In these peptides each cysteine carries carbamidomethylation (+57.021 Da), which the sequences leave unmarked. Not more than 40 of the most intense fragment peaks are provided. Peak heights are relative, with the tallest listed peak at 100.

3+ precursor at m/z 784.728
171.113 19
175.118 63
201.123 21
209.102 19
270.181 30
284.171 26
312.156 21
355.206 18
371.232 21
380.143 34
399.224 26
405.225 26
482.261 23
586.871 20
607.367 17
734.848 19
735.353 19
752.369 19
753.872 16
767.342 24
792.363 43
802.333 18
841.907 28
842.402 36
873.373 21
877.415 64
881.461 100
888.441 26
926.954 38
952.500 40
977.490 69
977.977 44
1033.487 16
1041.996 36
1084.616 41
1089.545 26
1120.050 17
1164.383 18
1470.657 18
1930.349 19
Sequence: LGVETVAVDSYEHAPAMQVAHK
Confidence in the match: 99%
Modifications: none
Chemical formula: C103H162N28O33S
Backbone bonds with an ion: 14 of 21
From protein: Formate-dependent phosphoribosylglycinamide formyltransferase (purT, A0ABN3ZM55)
Location: 26-47
Precursor neutral mass: 2351.162 Da
Stretches of unproven order: S10-E12, P15-V19, H21-K22
Labelled peaks: 171.113 = b2, 201.123 = int TV, 209.102 = int HA, 270.181 = b3, 284.171 = y2, 355.206 = y3, 380.143 = int SYE, 399.224 = b4, 482.261 = b5-H2O, 734.848 = y13++, 735.353 = y13++ M+1, 792.363 = y14++, 841.907 = y15++, 842.402 = y15++ M+1, 877.415 = y16++, 881.461 = y8, 926.954 = y17++, 952.500 = y9, 977.490 = y18++, 1033.487 = y19-NH3++, 1041.996 = y19++, 1089.545 = y10, 1120.050 = y21++

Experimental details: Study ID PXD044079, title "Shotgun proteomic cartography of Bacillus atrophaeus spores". Taxonomy: Bacillus atrophaeus ATCC 9372. Experimental condition: strain: ATCC 9372; material: spores; extract: SDS-PAGE single band, trypsin digest. Proteolytic enzyme: trypsin. The instrument used was Q Exactive HF.